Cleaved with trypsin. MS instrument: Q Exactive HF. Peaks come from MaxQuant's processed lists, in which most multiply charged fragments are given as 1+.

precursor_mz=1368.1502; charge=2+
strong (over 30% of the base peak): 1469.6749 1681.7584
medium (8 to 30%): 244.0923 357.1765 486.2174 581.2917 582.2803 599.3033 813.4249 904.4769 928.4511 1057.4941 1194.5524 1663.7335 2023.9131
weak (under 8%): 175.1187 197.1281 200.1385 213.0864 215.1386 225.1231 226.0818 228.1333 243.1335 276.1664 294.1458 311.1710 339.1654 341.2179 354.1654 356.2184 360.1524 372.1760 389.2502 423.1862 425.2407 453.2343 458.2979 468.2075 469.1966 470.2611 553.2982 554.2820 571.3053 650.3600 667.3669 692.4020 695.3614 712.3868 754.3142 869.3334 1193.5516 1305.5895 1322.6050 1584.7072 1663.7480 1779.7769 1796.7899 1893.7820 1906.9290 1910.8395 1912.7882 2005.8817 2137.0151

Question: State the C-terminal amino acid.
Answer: R (arginine).

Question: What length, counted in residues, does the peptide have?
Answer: Length: 22 residues.

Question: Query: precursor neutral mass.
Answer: Mass (neutral) 2734.286 Da, computed as (m/z − 1.00728) × 2.

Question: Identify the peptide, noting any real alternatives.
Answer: EIENIILNDPDFQHEDYNFLTR
Confidence in the match: 99%

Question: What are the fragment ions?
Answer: y1 175.1187, internal NI-CO 200.1385, internal DP 213.0864, a2 215.1386, b2-H2O 225.1231, internal EN-H2O 226.0818, internal NI 228.1333, b2 243.1335, internal EN 244.0923, y2 276.1664, internal IEN-H2O 339.1654, internal NII 341.2179, b3-H2O 354.1654, internal IEN 357.1765, internal PDF 360.1524, b3 372.1760, y3 389.2502, b4-H2O 468.2075, b4-NH3 469.1966, internal IENI 470.2611, b4 486.2174, a5 571.3053, b5-H2O 581.2917, b5-NH3 582.2803, b5 599.3033, y5 650.3600, b6-NH3 695.3614, b6 712.3868, internal PDFQHE 754.3142, y6 813.4249, y7 928.4511, y8 1057.4941, y9 1194.5524, y10-NH3 1305.5895, y10 1322.6050, y11 1469.6749, y12 1584.7072, y13-H2O 1663.7480, y13 1681.7584, y14 1796.7899, y15 1910.8395, y16 2023.9131

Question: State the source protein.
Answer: Acyl-coenzyme A oxidase (Acox1, A0A8C2MAW5), residues 35 to 56.